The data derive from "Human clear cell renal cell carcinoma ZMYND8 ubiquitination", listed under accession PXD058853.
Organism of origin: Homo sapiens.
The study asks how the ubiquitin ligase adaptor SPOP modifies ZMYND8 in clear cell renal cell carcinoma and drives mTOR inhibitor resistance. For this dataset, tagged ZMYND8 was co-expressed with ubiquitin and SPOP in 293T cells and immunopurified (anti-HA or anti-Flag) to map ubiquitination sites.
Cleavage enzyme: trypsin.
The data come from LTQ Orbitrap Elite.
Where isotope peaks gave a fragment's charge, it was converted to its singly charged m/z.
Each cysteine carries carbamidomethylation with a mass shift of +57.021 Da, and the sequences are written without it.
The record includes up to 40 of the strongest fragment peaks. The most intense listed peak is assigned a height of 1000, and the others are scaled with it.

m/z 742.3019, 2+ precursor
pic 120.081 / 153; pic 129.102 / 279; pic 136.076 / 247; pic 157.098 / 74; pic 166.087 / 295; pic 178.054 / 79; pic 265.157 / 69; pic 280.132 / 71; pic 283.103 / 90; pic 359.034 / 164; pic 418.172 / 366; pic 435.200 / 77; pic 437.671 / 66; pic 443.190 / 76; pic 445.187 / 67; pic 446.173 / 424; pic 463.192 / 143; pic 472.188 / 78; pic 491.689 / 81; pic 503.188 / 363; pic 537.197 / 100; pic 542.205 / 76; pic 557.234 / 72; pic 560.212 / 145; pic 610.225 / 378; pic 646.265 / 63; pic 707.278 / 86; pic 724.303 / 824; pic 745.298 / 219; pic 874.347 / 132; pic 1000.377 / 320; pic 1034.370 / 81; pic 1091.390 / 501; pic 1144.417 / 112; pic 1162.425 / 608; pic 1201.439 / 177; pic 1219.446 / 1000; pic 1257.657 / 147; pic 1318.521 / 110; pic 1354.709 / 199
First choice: RECPSDECGAGVF (confidence 0.99)
Calculated monoisotopic mass: 1482.5868 Da | Explained intensity: 51% | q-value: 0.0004 | From protein: Ubiquitin-ribosomal protein eS31 fusion protein (RPS27A, P62979) | Position in protein: 119-131 | Organism: Homo sapiens | Observed mass: 1482.589 Da | Termini: one end was not made by the enzyme | Order not fixed by the main ion series: R1-D6
Explained peaks: 120.081 (imm(F)); 129.102 (GV-CO internal); 157.098 (GV internal); 166.087 (y1); 265.157 (y2); 437.671 (b7 2+); 537.197 (b9-H2O 2+); 610.225 (b11 2+); 745.298 (b6); 874.347 (b7); 1034.370 (b8); 1091.390 (b9); 1144.417 (b10-H2O); 1162.425 (b10); 1201.439 (b11-H2O); 1219.446 (b11); 1318.521 (b12)